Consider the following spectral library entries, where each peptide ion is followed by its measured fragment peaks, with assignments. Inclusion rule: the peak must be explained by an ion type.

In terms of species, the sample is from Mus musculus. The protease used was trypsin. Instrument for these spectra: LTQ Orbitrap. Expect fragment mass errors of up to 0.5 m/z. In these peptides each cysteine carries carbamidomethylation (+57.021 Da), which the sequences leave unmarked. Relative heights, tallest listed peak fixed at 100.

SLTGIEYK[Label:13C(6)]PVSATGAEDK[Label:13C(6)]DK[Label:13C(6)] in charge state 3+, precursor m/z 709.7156
402.32 9% [y3]
438.38 9% [y8²⁺]
517.47 14% [y10²⁺ or y4]
673.55 26% [y13-H2O²⁺]
677.42 9% [b13²⁺]
682.61 9% [y13²⁺]
764.17 25% [y14²⁺ or b7]
774.35 28% [y7]
828.35 36% [y15²⁺]
875.68 10% [y8]
885.11 17% [y16²⁺]
913.54 43% [y17²⁺]
964.19 100% [y18²⁺]
1229.62 9% [y12]
Match confidence: confident

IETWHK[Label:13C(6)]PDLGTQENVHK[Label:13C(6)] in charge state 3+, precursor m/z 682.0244
272.32 13% [y2-H2O]
505.71 12% [y13³⁺]
516.48 28% [y9²⁺]
567.87 13% [y14³⁺]
601.66 89% [y15³⁺]
622.23 28% [y11²⁺]
631.52 18% [b16³⁺]
632.27 29% [y5]
667.37 28% [b5]
707.23 18% [b12²⁺]
758.01 43% [y13²⁺]
760.51 12% [y6]
801.56 14% [b6]
828.40 13% [b14²⁺]
850.77 25% [y14²⁺]
861.54 11% [y7]
877.84 15% [b15²⁺]
900.48 13% [y8-H2O]
901.67 100% [y15²⁺]
918.53 13% [y8]
937.50 13% [b16-H2O²⁺]
946.73 85% [b16²⁺]
1013.41 19% [b8]
1014.40 12% [b8+i]
1031.55 17% [y9]
1243.70 17% [y11]
Match confidence: confident

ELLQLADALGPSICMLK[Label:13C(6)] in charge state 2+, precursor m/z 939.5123
557.31 13% [y4]
650.35 7% [b6-H2O]
668.43 7% [b6]
783.54 5% [b7]
836.36 9% [b8-H2O or y7-H2O]
854.41 77% [y7 or b8]
911.56 100% [y8]
949.47 4% [b9-H2O]
967.44 54% [b9]
1006.59 9% [b10-H2O or y9-H2O]
1024.54 56% [y9]
1210.73 11% [y11]
1303.82 9% [b13-H2O]
1321.71 7% [b13]
1725.84 10% [b16]
Match confidence: confident